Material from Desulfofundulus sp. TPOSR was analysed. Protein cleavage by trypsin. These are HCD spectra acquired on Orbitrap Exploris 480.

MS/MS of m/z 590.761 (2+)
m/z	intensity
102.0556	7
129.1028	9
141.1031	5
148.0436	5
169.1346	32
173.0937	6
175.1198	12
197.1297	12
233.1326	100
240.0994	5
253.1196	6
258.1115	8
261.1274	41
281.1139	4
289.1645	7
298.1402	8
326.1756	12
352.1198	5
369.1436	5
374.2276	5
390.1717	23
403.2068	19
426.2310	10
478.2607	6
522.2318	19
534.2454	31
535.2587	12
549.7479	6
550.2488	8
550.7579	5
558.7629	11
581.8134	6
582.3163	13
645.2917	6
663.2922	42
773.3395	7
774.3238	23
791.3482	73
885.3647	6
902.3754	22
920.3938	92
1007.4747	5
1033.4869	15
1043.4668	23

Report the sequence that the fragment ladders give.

In neutral form, the 2+ precursor at m/z 590.761 has a mass of 1179.507 Da.

The y series is read from the C-terminus and starts from water plus a proton (19.018):
y1 175.1198: +156.1020 = R
y2 289.1645: +114.0447 = N
y3 403.2068: +114.0423 = N
y4 534.2454: +131.0386 = M
y5 663.2922: +129.0468 = E
y6 791.3482: +128.0560 = Q
y7 920.3938: +129.0456 = E
y8 1033.4869: +113.0931 = L/I
From the last y ion up to MH+: 147.03 = M(+15.99)

From a start of one proton (1.007), the b ions read from the N-terminal end:
b2 261.1274: +260.1201 = a gap (could be L/I + M(+15.99), or P + Y, in either order)
b3 390.1717: +129.0443 = E

We match the spectrum to M(+15.99)LEQEMNNR, calculated mass 1179.501 Da. Telling L from I takes more than these masses.

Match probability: 99%
Labelled peaks:
233.1326,a2
920.3938,y7
791.3482,y6
663.2922,y5
261.1274,b2
534.2454,y4
390.1717,b3
774.3238,y6-NH3
902.3754,y7-H2O
403.2068,y3
1033.4869,y8
175.1198,y1
326.1756,b3-CH4SO
197.1297,b2-CH4SO
558.7629,precursor-CH4SO 2+
258.1115,internal EQ
102.0556,Imm-E
289.1645,y2
773.3395,y6-H2O
240.0994,internal EQ-H2O